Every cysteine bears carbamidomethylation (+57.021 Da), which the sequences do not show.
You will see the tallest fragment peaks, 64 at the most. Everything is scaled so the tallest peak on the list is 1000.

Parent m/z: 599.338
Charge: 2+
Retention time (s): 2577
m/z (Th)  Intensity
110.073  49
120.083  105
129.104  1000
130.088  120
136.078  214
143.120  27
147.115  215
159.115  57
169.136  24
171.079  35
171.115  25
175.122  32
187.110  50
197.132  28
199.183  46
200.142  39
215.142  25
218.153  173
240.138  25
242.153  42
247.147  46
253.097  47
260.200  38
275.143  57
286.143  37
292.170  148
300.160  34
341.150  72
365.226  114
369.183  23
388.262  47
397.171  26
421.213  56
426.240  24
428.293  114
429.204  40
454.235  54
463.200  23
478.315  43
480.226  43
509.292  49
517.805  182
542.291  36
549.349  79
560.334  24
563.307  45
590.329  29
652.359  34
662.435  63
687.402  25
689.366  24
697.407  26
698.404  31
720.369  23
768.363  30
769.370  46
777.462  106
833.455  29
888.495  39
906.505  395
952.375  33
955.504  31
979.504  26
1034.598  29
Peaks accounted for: 147.12 y1, 218.15 y2, 365.23 y3, 478.32 y4, 549.35 y5, 662.44 y6, 777.46 y7, 906.51 y8, 1034.60 y9, 517.81 y9++, 292.17 b2, 421.21 b3, 720.37 b6, 833.46 b7, 129.10 y1-H2O, 130.09 y1-NH3, 200.14 y2-H2O, 888.50 y8-H2O, 509.29 y9-NH3++, 275.14 b2-NH3, 590.33 p-H2O++, 300.16 DIA internal, 429.20 EDIA internal, 120.08 Imm-F, 136.08 Imm-Y
Best hit: YKEDIALFAK (confidence 99%)
Modifications: none | Formula: C57H88N12O16 | Monoisotopic mass: 1196.6441 Da | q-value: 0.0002

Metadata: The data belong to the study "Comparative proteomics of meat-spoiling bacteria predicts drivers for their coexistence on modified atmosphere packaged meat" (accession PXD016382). Sample details: material: bacterial cells; medium: meat simulation medium; time: exponential growth phase. Protease used: trypsin. Run on Q Exactive HF-X, fragmented with HCD.